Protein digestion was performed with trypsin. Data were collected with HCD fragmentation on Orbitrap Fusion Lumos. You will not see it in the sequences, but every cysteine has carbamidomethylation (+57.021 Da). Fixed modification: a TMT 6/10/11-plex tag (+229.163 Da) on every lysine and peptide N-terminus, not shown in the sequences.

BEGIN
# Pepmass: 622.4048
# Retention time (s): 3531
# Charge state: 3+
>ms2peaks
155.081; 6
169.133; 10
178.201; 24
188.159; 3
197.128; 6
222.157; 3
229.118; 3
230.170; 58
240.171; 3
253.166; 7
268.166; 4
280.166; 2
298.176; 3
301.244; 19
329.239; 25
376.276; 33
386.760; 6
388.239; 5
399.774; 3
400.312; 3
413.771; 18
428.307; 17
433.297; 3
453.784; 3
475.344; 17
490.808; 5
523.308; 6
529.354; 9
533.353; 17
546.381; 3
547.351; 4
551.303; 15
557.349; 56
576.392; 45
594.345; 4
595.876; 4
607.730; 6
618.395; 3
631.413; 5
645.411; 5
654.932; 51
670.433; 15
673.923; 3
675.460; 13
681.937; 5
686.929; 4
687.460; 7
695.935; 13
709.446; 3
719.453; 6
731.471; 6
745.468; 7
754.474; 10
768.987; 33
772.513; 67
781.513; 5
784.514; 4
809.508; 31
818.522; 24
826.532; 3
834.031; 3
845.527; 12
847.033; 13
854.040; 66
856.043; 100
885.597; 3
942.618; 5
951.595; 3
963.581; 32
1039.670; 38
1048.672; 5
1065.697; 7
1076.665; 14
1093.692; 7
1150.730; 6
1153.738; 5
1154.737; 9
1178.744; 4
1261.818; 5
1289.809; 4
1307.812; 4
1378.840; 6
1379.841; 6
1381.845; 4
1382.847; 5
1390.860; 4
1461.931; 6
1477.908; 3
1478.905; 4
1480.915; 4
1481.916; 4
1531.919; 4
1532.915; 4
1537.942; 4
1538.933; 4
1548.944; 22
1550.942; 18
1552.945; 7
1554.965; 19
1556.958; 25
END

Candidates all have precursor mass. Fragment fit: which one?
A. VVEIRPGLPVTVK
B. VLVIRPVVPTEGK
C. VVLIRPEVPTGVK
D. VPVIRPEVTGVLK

A = VVEIRPGLPVTVK. Matches among the b and y ions: 27 for A, 5 for B, 9 for C and 4 for D.

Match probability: 99%
Peaks accounted for:
* 772.513 = y5
* 230.170 = whole tag
* 557.349 = b3
* 654.932 = y10++
* 576.392 = y3
* 1039.670 = y8
* 768.987 = y12++
* 376.276 = y1
* 963.581 = b7-NH3
* 809.508 = b5-NH3
* 329.239 = b1
* 301.244 = a1
* 413.771 = b5++
* 475.344 = y2
* 428.307 = b2
* 670.433 = b4
* 1076.665 = b8-NH3
* 695.935 = b11++
* 675.460 = y4
* 169.133 = PV-CO internal
* 529.354 = a3
* 1065.697 = a8
* 745.468 = b12++
* 1093.692 = b8
* 719.453 = y11++
* 197.128 = PV internal
* 155.081 = PG internal
* 386.760 = y5++
* 1261.818 = a10
* 645.411 = b10++
* 490.808 = b7++
* 942.618 = y7
* 595.876 = b9++
* 1178.744 = y9-NH3
* 547.351 = b8++
* 1289.809 = b10
* 686.929 = b11-H2O++
* 268.166 = PGL internal
* 1390.860 = b11
* 400.312 = a2
* 298.176 = PVT internal
* 885.597 = y6
* 826.532 = b5
* 229.118 = VE internal
* 453.784 = b6-NH3++
* 280.166 = PVT-H2O internal